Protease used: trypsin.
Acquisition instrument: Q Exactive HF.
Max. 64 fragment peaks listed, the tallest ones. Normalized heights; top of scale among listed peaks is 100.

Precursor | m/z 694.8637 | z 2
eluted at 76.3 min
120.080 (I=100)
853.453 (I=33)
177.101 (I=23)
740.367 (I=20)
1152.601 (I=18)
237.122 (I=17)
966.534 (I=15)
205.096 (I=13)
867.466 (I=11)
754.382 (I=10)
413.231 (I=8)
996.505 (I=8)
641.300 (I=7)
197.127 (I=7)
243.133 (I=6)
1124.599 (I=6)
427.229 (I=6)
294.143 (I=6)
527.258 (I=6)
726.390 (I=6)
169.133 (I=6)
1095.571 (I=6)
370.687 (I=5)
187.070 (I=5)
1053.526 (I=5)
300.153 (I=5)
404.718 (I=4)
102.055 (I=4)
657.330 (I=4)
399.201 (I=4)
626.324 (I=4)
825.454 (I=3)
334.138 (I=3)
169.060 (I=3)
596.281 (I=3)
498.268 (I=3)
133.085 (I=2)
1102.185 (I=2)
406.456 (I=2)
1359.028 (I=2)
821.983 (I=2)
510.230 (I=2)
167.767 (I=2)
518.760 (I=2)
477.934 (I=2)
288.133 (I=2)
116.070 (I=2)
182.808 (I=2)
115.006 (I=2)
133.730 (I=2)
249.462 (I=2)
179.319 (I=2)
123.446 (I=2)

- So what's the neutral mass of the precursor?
  Result 1387.713 Da; calc: (m/z − 1.00728) × 2.

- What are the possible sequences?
  VPPGFQNILEGFA
Confidence: near certain

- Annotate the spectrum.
  102.055	imm. E
120.080	imm. F
169.060	int EG-H2O
169.133	a2
177.101	int GF-CO
187.070	int EG
197.127	b2
205.096	int GF
237.122	y2
243.133	int LE
294.143	y3
300.153	int LEG
334.138	int EGF
399.201	int PPGF
498.268	b5
527.258	int PPGFQ
626.324	b6
641.300	int PPGFQN
657.330	int PGFQNI
740.367	b7
825.454	a8
853.453	b8
966.534	b9
1095.571	b10
1124.599	a11
1152.601	b11

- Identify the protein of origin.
  Claspin-like (LOC116292010, A0A6P8HR02, Actinia tenebrosa), residues 12 to 24.

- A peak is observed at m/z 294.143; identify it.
  m/z 294.143 is assigned as y3, that is, the last 3 residues (GFA), charge 1+.

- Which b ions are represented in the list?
  b2, b5, b6, b7, b8, b9, b10 and b11.

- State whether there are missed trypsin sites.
  None.